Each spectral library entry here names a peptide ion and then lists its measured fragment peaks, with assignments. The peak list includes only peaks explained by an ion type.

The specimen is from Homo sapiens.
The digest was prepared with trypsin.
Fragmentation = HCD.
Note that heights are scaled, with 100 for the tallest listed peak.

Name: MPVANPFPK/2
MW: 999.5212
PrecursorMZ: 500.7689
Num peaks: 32
104.053 63 Imm-M
120.081 12 Imm-F
129.103 10 y1-H2O+
130.087 1 y1-NH3+
147.113 5 y1+
169.134 25 internal-PV-CO
197.129 13 internal-PV
201.106 13 a2+
212.103 2 internal-NP
226.155 7 y2-H2O+
229.101 6 b2+
244.166 37 y2+
268.166 3 internal-PVA
283.140 1 internal-ANP
310.159 2 b3-H2O+
328.170 13 b3+
382.210 10 internal-PVAN
391.234 3 y3+
430.211 2 internal-ANPF
435.247 100 y8++
479.262 3 internal-PVANP
488.288 20 y4+
492.257 2 p-NH3++
513.250 8 b5+
585.299 2 y5-NH3+
602.328 10 y5+
626.331 9 internal-PVANPF
673.367 59 y6+
757.371 2 b7+
772.437 54 y7+
852.467 2 y8-NH3+
869.489 88 y8+
Confidence: confident, 99%

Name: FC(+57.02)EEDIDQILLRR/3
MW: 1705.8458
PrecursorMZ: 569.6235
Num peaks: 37
120.081 80 Imm-F
133.043 3 Imm-C(cam)
175.119 13 y1+
262.085 5 internal-C(+57.02)E-CO
280.111 5 a2+
290.080 6 internal-C(+57.02)E
308.106 16 b2+
314.193 3 y2-NH3+
356.108 3 internal-EED-H2O
357.176 1 internal-IDQ
374.118 2 internal-EED
391.257 5 y6-NH3++
399.769 55 y6++
419.124 2 internal-C(+57.02)EE
427.278 5 y3-NH3+
437.149 2 b3+
457.283 10 y7++
513.825 39 y8++
520.599 2 y12+++
520.934 4 y12+++ isotope
534.149 3 internal-C(+57.02)EED
540.360 9 y4-NH3+
557.386 3 y4+
571.337 22 y9++
626.854 8 y10-H2O++
635.860 35 y10++
653.446 5 y5-NH3+
691.377 25 y11-H2O++
700.381 100 y11++
771.387 2 y12-H2O++
771.886 12 y12-NH3++
780.396 76 y12++
781.510 3 y6-NH3+
798.528 7 y6+
896.529 11 y7-NH3+
1009.609 2 y8-NH3+
1124.643 3 y9-NH3+
Confidence: confident, 99%